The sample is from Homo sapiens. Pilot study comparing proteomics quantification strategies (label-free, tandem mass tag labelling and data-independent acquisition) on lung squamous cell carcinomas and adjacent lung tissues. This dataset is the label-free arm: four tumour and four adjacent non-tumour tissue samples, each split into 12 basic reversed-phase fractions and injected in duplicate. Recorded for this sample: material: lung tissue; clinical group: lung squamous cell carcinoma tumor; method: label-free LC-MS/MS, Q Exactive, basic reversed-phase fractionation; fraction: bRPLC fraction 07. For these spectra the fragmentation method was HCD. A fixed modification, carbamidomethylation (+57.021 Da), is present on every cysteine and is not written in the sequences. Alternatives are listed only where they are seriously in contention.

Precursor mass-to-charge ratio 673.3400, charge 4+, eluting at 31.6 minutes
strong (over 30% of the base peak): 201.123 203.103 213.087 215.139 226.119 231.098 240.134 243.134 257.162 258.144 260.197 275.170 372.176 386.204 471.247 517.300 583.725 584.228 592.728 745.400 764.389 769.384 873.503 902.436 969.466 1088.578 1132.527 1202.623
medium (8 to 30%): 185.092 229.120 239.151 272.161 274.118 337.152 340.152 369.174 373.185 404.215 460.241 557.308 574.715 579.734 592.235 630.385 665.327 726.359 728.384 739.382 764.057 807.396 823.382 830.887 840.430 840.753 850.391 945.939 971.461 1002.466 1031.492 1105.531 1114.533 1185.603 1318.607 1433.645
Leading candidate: AVTELGRPDAEYWNSQKDLLEQK
Posterior probability: 99%
Theoretical neutral mass: 2689.3348 Da
Error: -1.4 ppm
Neutral mass: 2689.331 Da
Residues whose order the peaks leave open: A1-V2, G6-W13, S15-Q16, Q22-K23
Peaks accounted for: 275.170 -> y2+; 404.215 -> y3+; 517.300 -> y4+; 630.385 -> y5+; 745.400 -> y6+; 873.503 -> y7+; 1088.578 -> y9+; 1202.623 -> y10+; 726.359 -> y18+++; 764.057 -> y19+++; 840.753 -> y21+++; 272.161 -> b3+; 257.162 -> y2-H2O+; 258.144 -> y2-NH3+; 386.204 -> y3-H2O+; 728.384 -> y6-NH3+; 1185.603 -> y10-NH3+; 471.247 -> internal DLLE; 764.389 -> y19+++ iso1